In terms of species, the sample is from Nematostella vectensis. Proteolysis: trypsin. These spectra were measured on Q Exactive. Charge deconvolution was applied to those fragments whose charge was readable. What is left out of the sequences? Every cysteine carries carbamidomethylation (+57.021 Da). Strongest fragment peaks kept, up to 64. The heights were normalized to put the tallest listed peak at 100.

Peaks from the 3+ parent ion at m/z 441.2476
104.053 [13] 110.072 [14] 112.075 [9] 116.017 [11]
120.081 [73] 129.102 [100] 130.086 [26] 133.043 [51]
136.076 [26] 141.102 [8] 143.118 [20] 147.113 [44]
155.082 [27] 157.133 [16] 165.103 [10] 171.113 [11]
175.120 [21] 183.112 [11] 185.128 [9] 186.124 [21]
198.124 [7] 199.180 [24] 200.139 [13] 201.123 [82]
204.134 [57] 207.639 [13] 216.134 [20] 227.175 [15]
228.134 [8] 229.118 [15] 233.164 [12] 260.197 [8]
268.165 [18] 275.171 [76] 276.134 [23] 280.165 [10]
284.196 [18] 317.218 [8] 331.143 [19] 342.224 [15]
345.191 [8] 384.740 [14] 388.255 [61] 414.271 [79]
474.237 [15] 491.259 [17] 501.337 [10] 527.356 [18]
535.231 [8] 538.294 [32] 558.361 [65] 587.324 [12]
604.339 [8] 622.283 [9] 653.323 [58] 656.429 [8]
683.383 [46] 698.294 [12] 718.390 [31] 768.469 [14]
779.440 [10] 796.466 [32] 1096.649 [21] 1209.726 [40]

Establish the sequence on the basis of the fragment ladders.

Since the precursor at m/z 441.2476 has charge 3+, its neutral mass is 1320.721 Da.

y series, C-terminal residue first, counted from water plus a proton (19.018):
y1 147.113: +128.095 = K
y2 204.134: +57.021 = G
y3 275.171: +71.037 = A
y4 388.255: +113.084 = L/I
y5 501.337: +113.082 = L/I
y6 558.361: +57.024 = G
y7 718.390: +160.029 = C(+57.02)
Subtracting the last y ion from MH+: 603.34 = a stretch of undetermined residues

The b ladder begins at 1.007 (a proton) and is read from the N-terminus:
b2 216.134: +215.127 = a gap that fits K + S (order open)
b4 491.259: +275.125 = a gap that fits F + Q, or K + M(+15.99) (order open)
b5 604.339: +113.080 = L/I

Result: <gap 215.127><gap 275.125>LCGLLAGK, incomplete where a mass is shown. Leu and Ile weigh the same, so both are written L.

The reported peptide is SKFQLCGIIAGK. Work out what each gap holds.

SK weighs 215.127, for the gap of 215.127.
FQ weighs 275.127, for the gap of 275.125.
The peptide's calculated mass is 1320.722 Da.

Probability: 99%
Interpreted peaks:
m/z 120.081: Imm-F
m/z 129.102: y1-H2O+
m/z 130.086: y1-NH3+
m/z 133.043: Imm-C(cam)
m/z 147.113: y1+
m/z 186.124: y2-H2O+
m/z 198.124: b2-H2O+
m/z 204.134: y2+
m/z 216.134: b2+
m/z 275.171: y3+
m/z 284.196: internal GII
m/z 331.143: internal LCG
m/z 345.191: b3-H2O+
m/z 388.255: y4+
m/z 474.237: b4-NH3+
m/z 491.259: b4+
m/z 501.337: y5+
m/z 558.361: y6+
m/z 587.324: b5-NH3+
m/z 604.339: b5+
m/z 718.390: y7+